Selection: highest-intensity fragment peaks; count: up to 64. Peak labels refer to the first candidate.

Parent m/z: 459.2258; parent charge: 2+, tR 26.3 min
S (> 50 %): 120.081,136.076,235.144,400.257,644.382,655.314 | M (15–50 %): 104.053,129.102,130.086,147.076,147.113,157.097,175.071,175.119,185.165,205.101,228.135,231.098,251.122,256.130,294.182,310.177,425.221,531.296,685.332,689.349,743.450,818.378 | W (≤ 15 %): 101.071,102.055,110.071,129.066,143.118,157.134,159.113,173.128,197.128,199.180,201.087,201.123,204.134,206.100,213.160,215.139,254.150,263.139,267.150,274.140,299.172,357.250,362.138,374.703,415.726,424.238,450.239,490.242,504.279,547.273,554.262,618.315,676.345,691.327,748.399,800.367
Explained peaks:
  147.113 y1
  294.182 y2
  425.221 y3
  554.262 y4
  655.314 y5
  818.378 y6
  263.139 b2
  129.102 y1-H2O
  130.086 y1-NH3
  800.367 y6-H2O
  235.144 a2
  362.138 internal-TEM
  102.055 imm(E)
  104.053 imm(M)
  120.081 imm(F)
  136.076 imm(Y)
Match: VYTEMFK (0.99)
Mass error: +0.7 ppm
Precursor neutral mass: 916.437 Da
Order not shown by the fragments: none

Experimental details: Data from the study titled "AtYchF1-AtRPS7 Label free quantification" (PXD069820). Sample from Arabidopsis thaliana. Label-free proteomics of Arabidopsis seedlings overexpressing AtYchF1 or AtRPS7 in their respective knockdown mutant backgrounds. Lines expressing interaction-deficient mutant forms are included to assess the functional significance of the YchF1–RPS7 interaction, with Columbia wild type as a control. Conditions of this sample: material: whole seedlings; time: 11 days old. Digestion of the proteins employed trypsin. MS instrument: Orbitrap Fusion Lumos | fragmentation: HCD.